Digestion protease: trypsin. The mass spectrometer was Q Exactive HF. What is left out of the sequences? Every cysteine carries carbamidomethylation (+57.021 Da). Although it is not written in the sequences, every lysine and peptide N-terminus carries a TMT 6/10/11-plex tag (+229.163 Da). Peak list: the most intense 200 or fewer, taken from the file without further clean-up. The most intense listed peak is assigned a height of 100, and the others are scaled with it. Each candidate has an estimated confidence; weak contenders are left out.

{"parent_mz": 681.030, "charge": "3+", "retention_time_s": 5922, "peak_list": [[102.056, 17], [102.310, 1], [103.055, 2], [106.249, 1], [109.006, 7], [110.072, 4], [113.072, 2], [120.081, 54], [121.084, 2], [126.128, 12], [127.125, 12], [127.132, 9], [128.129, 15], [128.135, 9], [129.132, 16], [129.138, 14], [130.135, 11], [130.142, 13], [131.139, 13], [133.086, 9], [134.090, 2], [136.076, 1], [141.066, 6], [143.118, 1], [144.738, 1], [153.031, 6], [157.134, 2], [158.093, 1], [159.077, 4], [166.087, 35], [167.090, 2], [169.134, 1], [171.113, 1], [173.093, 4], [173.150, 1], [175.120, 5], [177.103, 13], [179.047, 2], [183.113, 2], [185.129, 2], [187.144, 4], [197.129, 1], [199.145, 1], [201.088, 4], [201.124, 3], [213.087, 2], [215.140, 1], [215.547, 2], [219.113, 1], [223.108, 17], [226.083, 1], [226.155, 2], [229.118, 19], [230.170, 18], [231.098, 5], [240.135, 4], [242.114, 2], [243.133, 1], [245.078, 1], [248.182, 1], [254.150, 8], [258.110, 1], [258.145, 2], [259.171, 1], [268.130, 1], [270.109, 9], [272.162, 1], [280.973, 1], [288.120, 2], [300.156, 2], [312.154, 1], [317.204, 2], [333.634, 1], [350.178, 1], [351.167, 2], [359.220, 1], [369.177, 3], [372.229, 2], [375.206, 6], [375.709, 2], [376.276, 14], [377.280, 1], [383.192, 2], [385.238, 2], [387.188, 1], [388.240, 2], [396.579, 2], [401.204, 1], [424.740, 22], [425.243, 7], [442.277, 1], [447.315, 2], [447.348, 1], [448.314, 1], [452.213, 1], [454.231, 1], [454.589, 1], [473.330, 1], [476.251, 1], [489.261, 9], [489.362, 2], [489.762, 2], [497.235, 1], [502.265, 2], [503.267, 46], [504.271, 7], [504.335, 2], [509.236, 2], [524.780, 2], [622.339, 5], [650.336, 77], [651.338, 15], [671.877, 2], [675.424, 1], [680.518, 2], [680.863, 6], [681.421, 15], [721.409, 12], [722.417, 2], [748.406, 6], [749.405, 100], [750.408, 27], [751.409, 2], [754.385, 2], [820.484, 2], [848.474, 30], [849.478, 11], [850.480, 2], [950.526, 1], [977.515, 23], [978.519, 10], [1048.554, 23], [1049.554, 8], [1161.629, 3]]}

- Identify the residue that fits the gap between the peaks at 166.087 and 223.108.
  For a gap of 57.021, the match is glycine (G), with residue mass 57.021.

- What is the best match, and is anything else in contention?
  SADFVVEAIGTEVGTLGF
Conf.: very high
Could also be: nothing close

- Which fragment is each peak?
  102.06 E immonium
120.08 F immonium
121.08 F immonium M+1
126.13 reporter
127.13 reporter
127.13 reporter
128.13 reporter
128.14 reporter
129.13 reporter
129.14 reporter
130.14 reporter
130.14 reporter
131.14 reporter
141.07 int. GT-H2O
143.12 int. IG-CO
157.13 int. AI-CO
159.08 int. GT
166.09 y1
167.09 y1 M+1
171.11 int. IG
173.09 int. EA-CO
185.13 int. AI
187.14 int. TL-CO
197.13 int. TL-H2O
199.15 int. VV
201.09 int. EA
201.12 int. VE-CO
213.09 int. TE-H2O
215.14 int. TL
223.11 y2
229.12 int. VE
230.17 cleaved tag
231.10 int. TE
240.14 int. VGT-H2O
254.15 int. IGT-H2O
258.15 int. VGT
270.11 int. GTE-H2O
272.16 int. IGT
288.12 int. GTE
300.16 int. VEA
317.20 b1
387.19 int. GTEV
388.24 b2
401.20 int. IGTE
476.25 y5-H2O
503.27 b3
504.27 b3 M+1
622.34 a4
650.34 b4
651.34 b4 M+1
721.41 a5
722.42 a5 M+1
749.41 b5
750.41 b5 M+1
751.41 b5 M+2
820.48 a6
848.47 b6
849.48 b6 M+1
850.48 b6 M+2
977.52 b7
978.52 b7 M+1
1048.55 b8
1049.55 b8 M+1
1161.63 b9

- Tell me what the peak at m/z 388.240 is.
  At m/z 388.240 the ion is b2, which denotes the first 2 residues (SA), charge 1+.

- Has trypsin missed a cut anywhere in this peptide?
  No site was missed.

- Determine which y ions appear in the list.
  y1 and y2.